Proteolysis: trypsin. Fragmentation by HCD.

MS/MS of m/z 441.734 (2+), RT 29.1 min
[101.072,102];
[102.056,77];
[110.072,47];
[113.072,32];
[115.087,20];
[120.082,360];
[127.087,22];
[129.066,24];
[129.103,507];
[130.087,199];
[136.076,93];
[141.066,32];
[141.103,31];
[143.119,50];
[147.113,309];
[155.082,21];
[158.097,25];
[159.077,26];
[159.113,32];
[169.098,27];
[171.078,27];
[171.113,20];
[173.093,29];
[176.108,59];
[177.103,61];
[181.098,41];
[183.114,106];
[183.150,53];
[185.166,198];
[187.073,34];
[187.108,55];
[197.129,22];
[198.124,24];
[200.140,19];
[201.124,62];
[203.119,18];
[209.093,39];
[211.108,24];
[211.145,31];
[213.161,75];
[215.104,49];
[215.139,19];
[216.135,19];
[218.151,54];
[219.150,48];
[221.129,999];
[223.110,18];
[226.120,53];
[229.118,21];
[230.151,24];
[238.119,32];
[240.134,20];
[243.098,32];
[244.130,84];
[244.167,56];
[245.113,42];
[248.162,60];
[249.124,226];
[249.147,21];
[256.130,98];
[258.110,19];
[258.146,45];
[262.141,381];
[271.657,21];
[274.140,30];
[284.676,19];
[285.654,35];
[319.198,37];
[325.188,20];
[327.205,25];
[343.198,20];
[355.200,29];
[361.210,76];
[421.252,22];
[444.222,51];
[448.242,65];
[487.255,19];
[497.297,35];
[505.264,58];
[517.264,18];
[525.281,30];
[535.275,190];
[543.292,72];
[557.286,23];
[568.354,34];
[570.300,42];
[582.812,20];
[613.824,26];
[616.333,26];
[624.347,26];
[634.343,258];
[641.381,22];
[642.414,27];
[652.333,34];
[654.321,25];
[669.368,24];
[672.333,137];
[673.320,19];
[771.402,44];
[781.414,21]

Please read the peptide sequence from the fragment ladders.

The 2+ precursor ion, m/z 441.734, has neutral mass 881.453 Da.

We read the y series from the C-terminus, starting from water plus a proton (19.018):
y1 147.113: +128.095 = K
y2 262.141: +115.028 = a mass that would fit D
y3 361.210: +99.069 = V
y4 448.242: +87.032 = S
y5 535.275: +87.033 = S
y6 634.343: +99.068 = V
y7 781.414: +147.071 = F
Spacing between the final y ion and MH+: 101.05 = T

Putting the steps together: TFVSSV[115.028 Da]K. This is not a full sequence.

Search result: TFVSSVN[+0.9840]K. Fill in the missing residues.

The gap of 115.028 is N[+0.9840], calculated 115.027.
Whole peptide: calculated 881.449 Da, measured 881.453.

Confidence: high
Explained peaks:
| m/z | ion |
|---|---|
| 147.113 | y1 |
| 262.141 | y2 |
| 361.210 | y3 |
| 448.242 | y4 |
| 535.275 | y5 |
| 634.343 | y6 |
| 781.414 | y7 |
| 249.124 | b2 |
| 129.103 | y1-H2O |
| 130.087 | y1-NH3 |
| 244.130 | y2-H2O |
| 245.113 | y2-NH3 |
| 343.198 | y3-H2O |
| 517.264 | y5-H2O |
| 616.333 | y6-H2O |
| 221.129 | a2 |
| 159.113 | int VS-CO |
| 169.098 | int VS-H2O |
| 187.108 | int VS |
| 215.104 | int VN[+0.9840] |
| 256.130 | int VSS-H2O |
| 274.140 | int VSS |
| 120.082 | immonium F |